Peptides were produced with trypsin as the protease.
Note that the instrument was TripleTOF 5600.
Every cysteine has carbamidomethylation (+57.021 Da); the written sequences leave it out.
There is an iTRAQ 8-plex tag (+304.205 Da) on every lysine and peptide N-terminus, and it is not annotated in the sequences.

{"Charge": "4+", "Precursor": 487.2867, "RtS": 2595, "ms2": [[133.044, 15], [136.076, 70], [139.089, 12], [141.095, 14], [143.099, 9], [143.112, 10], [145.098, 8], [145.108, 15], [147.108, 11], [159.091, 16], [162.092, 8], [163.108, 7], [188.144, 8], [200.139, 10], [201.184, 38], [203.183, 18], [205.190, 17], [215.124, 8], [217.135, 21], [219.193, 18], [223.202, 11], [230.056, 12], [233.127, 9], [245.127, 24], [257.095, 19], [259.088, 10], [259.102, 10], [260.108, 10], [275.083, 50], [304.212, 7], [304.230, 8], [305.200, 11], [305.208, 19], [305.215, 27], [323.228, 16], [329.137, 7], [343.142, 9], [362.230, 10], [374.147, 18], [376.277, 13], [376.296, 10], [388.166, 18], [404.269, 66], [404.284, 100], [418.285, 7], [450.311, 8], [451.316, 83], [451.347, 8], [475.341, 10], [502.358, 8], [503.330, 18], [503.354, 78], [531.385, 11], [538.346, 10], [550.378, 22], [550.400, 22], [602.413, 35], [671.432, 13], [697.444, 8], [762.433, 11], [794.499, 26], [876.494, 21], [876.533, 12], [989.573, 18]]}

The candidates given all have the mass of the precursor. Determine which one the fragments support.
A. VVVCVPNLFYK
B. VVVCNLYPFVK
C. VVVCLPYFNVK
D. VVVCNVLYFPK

B

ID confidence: 0.99
Labelled peaks: [(133.04, "immonium C(cam)"), (136.08, "immonium Y"), (374.15, "VCN internal"), (388.17, "CNL internal"), (404.28, "b1"), (451.32, "y1"), (503.35, "b2"), (550.38, "y2"), (602.41, "b3"), (697.44, "y3"), (794.50, "y4"), (876.49, "b5"), (989.57, "b6")]